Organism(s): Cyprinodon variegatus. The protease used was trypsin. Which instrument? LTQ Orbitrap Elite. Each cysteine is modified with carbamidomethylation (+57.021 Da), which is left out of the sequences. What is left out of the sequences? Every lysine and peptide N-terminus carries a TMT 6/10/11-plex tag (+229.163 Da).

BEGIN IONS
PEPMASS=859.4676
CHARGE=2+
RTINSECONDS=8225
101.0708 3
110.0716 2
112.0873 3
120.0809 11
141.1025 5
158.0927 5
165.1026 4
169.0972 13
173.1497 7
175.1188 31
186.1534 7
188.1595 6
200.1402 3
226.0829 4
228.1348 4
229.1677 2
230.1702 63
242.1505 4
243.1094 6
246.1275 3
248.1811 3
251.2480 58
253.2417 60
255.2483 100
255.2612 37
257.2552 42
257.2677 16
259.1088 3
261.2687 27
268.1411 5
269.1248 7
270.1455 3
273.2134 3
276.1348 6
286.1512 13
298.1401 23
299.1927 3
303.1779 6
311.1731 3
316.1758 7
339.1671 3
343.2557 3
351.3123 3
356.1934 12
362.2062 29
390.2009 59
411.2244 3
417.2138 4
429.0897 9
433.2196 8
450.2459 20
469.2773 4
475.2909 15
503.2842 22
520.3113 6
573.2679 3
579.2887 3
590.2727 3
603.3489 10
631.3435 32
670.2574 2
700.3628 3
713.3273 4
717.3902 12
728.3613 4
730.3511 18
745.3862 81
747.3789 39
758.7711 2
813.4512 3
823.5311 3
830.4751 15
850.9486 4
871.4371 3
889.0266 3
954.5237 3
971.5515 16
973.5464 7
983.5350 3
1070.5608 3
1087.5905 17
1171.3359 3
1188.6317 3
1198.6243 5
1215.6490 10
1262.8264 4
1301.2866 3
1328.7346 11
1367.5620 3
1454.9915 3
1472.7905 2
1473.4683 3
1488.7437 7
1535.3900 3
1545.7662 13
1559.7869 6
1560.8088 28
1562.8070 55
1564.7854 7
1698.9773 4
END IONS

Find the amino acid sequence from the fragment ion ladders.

At charge 2+, a precursor m/z of 859.4676 gives a neutral mass of 1716.921 Da.

y ladder (C-terminus first), start = water + proton (19.018):
y1 175.1188: +156.1010 = R
y2 303.1779: +128.0591 = Q
y3 450.2459: +147.0680 = F
y4 579.2887: +129.0428 = E
y6 747.3789: +168.0902 = possibly A + P
y8 973.5464: +226.1675 = tentatively L/I + L/I
y9 1087.5905: +114.0441 = N
y10 1215.6490: +128.0585 = Q
y11 1328.7346: +113.0856 = L/I
The last y ion falls 389.19 short of MH+, which corresponds to C(+57.02) with the terminal +229.16

b ladder, starting at 1.007 for a proton, read from the N-terminus:
b1 390.2009: +389.1936 = C(+57.02) with the terminal +229.16
b2 503.2842: +113.0833 = L/I
b3 631.3435: +128.0593 = Q
b4 745.3862: +114.0427 = N
b6 971.5515: +226.1653 = tentatively L/I + L/I

Combined: CLQN[gap 226.1653][gap 168.0902]EFQR. These steps give only the mass of each gap. L = Leu or Ile.

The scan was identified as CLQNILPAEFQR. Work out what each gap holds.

226.1653: IL, 226.168 by calculation
168.0902: PA, 168.090 by calculation
Whole peptide: calculated 1716.918 Da, measured 1716.921.

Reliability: 99%
Ion assignments: 101.0708 -> imm. Q, 112.0873 -> imm. R-NH3, 120.0809 -> imm. F, 158.0927 -> y1-NH3, 175.1188 -> y1, 230.1702 -> tag ion, 286.1512 -> y2-NH3, 298.1401 -> internal PAE, 303.1779 -> y2, 356.1934 -> internal LQN, 362.2062 -> a1, 390.2009 -> b1, 411.2244 -> internal LPAE, 433.2196 -> y3-NH3, 450.2459 -> y3, 469.2773 -> internal LQNI, 475.2909 -> a2, 503.2842 -> b2, 573.2679 -> internal PAEFQ, 579.2887 -> y4, 603.3489 -> a3, 631.3435 -> b3, 717.3902 -> a4, 728.3613 -> b4-NH3, 730.3511 -> y6-NH3, 745.3862 -> b4, 747.3789 -> y6, 850.9486 -> parent-NH3(2+), 954.5237 -> b6-NH3, 971.5515 -> b6, 973.5464 -> y8, 1070.5608 -> y9-NH3, 1087.5905 -> y9, 1198.6243 -> y10-NH3, 1215.6490 -> y10, 1328.7346 -> y11